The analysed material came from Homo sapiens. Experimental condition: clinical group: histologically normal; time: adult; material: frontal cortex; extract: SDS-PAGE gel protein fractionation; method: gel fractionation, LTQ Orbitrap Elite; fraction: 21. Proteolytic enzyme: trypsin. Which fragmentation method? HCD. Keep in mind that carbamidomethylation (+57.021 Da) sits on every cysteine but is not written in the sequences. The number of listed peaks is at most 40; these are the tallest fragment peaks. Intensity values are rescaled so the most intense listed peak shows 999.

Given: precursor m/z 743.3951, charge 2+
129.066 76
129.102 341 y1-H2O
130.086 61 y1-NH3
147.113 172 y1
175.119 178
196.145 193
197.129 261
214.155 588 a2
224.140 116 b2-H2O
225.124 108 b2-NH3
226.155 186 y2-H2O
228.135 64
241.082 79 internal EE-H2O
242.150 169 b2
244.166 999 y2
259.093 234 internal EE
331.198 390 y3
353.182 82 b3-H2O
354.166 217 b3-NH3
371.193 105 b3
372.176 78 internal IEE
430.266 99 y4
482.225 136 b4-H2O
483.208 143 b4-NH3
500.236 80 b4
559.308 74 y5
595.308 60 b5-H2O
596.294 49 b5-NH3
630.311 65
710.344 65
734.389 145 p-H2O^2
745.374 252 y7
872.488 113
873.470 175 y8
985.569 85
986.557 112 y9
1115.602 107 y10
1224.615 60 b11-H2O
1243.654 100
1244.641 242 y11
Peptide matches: {"QIEELKGQ[Deamidated]EVSPK": "99%"}
Theoretical neutral mass: 1484.7722 Da
Error: +2.3 ppm
Matched intensity: 83%
From protein: Ubiquitin carboxyl-terminal hydrolase isozyme L1 (UCHL1, P09936)
Organism: Homo sapiens
Observed mass: 1484.776 Da
Stretches of unproven order: Q1-I2, G7-Q8